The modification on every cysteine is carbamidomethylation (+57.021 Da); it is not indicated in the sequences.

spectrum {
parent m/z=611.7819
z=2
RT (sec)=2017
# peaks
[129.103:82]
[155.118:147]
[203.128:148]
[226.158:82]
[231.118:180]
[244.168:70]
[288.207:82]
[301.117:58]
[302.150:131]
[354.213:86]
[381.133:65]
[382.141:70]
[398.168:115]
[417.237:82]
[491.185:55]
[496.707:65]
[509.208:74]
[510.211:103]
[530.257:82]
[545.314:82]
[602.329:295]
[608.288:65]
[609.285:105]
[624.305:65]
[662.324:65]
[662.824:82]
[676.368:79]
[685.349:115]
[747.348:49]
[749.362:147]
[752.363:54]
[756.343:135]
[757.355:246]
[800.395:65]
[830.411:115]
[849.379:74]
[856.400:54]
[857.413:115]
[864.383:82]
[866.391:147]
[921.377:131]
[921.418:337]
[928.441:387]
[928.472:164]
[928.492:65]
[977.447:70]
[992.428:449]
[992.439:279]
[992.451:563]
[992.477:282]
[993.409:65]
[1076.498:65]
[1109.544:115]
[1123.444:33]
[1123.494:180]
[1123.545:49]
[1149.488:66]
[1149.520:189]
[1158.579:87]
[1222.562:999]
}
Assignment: VMAGDM[Oxidation]GQEIR
Certainty: confident, 99%
Could also be: none
Mods: oxidation on M6
Molecular formula: C48H83N15O18S2
Precursor mass error: +0.9 ppm
From protein: Synaptosomal-associated protein 25 (D915_003607, A0A4E0RUA2)
Neutral mass: 1221.549 Da
Order taken from the database: I10-R11
Peak identities: 231.118 = b2; 288.207 = y2; 302.150 = b3; 417.237 = y3; 545.314 = y4; 602.329 = y5; 749.362 = y6; 800.395 = y7-CH4SO; 857.413 = y8-CH4SO; 864.383 = y7; 921.418 = y8; 992.451 = y9; 1123.494 = y10; 1222.562 = precursor

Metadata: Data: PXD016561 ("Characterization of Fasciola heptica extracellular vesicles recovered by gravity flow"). Sample from Fasciola hepatica. Experimental condition: material: extracellular vesicles from excretory-secretory products; time: adult stage, 5 h culture; extract: gravity flow dialysis isolation. Peptides were generated by digestion with trypsin.